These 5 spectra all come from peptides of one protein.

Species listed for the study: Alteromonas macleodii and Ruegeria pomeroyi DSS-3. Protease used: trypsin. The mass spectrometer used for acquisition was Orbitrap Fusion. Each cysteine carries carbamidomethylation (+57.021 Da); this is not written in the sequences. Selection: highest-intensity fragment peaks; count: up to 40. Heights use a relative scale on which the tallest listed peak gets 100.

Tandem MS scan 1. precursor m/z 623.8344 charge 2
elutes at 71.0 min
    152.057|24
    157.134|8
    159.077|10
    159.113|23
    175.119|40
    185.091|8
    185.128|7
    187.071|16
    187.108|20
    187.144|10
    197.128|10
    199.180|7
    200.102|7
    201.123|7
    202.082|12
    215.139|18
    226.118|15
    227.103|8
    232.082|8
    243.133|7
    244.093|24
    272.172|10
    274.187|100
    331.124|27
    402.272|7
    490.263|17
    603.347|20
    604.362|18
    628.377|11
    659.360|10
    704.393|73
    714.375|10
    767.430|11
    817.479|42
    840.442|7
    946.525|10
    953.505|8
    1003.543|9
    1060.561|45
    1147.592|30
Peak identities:
274.187  y2
704.393  y6
1060.561  y10
817.479  y7
175.119  y1
1147.592  y11
331.124  internal SGGE
244.093  internal GGE
159.113  a2
603.347  y5
187.108  b2
215.139  internal IT
490.263  y4
187.071  internal GE
226.118  b3-H2O
202.082  internal SGG
159.077  internal GE-CO
946.525  y8
187.144  internal IT-CO
197.128  internal IT-H2O
1003.543  y9
840.442  b9-H2O
243.133  internal EI
Potential peptides:
- VSGGEITLTDVR: 99%

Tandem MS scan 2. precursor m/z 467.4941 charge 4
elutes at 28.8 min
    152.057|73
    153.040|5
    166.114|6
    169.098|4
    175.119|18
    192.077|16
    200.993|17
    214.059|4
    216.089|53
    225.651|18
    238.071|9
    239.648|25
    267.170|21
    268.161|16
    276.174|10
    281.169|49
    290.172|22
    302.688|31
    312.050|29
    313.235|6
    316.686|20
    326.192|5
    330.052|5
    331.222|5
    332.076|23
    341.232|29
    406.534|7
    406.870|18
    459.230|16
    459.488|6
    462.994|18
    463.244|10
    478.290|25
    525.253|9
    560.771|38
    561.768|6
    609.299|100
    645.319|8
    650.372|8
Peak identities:
609.299  y11 2+
281.169  b5-H2O 2+
560.771  y10 2+
341.232  b3
239.648  b4 2+
478.290  b4
290.172  b5 2+
316.686  b6-H2O 2+
462.994  prec-H2O 4+
175.119  y1
459.230  y8-NH3 2+
463.244  prec-H2O 4+ 13C
525.253  y9 2+
650.372  b6
406.534  y11 3+
313.235  a3
166.114  y2 2+
331.222  y2
169.098  internal AP
Potential peptides:
- RLAHTAPADQTASSERR: 99%

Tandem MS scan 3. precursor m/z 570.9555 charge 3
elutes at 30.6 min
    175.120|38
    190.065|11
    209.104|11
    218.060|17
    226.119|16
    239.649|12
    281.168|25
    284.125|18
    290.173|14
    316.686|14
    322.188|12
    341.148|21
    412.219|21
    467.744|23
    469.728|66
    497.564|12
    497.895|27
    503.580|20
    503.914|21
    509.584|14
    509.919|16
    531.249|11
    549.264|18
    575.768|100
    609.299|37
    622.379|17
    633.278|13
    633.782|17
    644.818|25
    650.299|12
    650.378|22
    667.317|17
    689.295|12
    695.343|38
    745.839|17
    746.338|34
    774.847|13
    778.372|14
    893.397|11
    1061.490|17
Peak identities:
695.343  b14-H2O 2+
175.120  y1
281.168  b5-H2O 2+
650.378  b6
549.264  y5
284.125  internal PAD
1061.490  y10
622.379  a6
290.173  b5 2+
778.372  y7
316.686  b6-H2O 2+
239.649  b4 2+
322.188  internal LAH
531.249  y10 2+
893.397  y8
Potential peptides:
- RLAHTAPADQTASSER: 99%

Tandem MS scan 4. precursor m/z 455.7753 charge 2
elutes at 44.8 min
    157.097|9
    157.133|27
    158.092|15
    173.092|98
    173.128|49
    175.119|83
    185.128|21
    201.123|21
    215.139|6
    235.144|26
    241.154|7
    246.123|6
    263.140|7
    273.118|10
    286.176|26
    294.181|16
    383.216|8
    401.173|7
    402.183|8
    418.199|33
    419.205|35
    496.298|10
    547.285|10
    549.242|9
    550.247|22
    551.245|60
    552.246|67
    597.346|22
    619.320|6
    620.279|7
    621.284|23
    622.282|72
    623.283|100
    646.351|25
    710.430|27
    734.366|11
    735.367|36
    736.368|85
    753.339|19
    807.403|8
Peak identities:
175.119  y1
173.128  a2
710.430  y6
286.176  internal TIA
597.346  y5
201.123  b2
158.092  y1-NH3
496.298  y4
383.216  y3
Potential peptides:
- TVITIAHR: 99%

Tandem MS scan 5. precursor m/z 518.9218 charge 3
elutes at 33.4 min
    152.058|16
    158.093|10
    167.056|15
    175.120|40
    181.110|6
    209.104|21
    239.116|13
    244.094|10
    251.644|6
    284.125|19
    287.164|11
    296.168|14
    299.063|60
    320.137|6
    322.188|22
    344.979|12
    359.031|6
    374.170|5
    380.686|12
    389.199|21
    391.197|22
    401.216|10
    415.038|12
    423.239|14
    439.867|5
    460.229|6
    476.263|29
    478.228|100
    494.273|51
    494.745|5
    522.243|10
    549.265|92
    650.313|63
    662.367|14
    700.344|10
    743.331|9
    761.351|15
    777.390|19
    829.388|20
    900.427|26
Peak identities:
478.228  y4
549.265  y5
650.313  y6
494.273  b5
175.120  y1
476.263  b5-H2O
322.188  b3
391.197  y3
209.104  internal AH
389.199  b8 2+
777.390  b8
284.125  internal PAD
761.351  y7-NH3
296.168  b6 2+
662.367  b7
423.239  b4
239.116  internal HT
380.686  y7-H2O 2+
287.164  b6-H2O 2+
522.243  y10-H2O 2+
158.093  y1-NH3
244.094  internal DQ
181.110  internal AH-CO
494.745  b10-H2O 2+
374.170  y3-NH3
Potential peptides:
- LAHTAPADQTASSER: 99%

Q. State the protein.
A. ABC transporter, ATP-binding/permease protein (SPO2335, Q5LQZ7, Ruegeria pomeroyi).

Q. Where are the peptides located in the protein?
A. RLAHTAPADQTASSER (4-19), RLAHTAPADQTASSERR (4-20), LAHTAPADQTASSER (5-19), VSGGEITLTDVR (361-372), TVITIAHR (553-560).

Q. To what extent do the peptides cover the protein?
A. 37 of 609 amino acid residues (6%).